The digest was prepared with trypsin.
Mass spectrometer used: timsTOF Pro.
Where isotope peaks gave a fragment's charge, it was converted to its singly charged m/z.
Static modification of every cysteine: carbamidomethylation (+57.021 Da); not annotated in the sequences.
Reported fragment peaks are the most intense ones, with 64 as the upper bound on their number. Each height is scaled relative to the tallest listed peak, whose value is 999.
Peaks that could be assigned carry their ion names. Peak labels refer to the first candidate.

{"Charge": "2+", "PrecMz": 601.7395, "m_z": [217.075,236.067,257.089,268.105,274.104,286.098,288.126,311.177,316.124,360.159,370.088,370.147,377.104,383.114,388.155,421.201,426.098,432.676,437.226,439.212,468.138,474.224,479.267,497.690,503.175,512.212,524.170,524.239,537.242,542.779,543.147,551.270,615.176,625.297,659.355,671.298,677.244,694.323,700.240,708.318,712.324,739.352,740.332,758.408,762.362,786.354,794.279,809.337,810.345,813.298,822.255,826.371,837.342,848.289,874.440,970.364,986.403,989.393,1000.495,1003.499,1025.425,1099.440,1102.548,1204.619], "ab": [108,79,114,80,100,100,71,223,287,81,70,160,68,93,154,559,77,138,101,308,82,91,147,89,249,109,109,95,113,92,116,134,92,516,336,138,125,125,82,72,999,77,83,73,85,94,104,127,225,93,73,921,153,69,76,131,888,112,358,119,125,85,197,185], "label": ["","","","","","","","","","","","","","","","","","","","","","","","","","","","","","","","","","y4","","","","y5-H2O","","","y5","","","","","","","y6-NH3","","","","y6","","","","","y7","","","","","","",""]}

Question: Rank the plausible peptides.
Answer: SECNSWEYK 99%

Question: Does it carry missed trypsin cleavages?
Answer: None were missed.

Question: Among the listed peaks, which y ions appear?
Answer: y4, y5, y6 and y7.

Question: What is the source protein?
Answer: Beta-defensin 18 (Defb18, Q30KP5), residues 48 to 56.

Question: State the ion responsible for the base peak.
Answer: m/z 712.324 represents y5, namely the last 5 residues (SWEYK), charge 1+.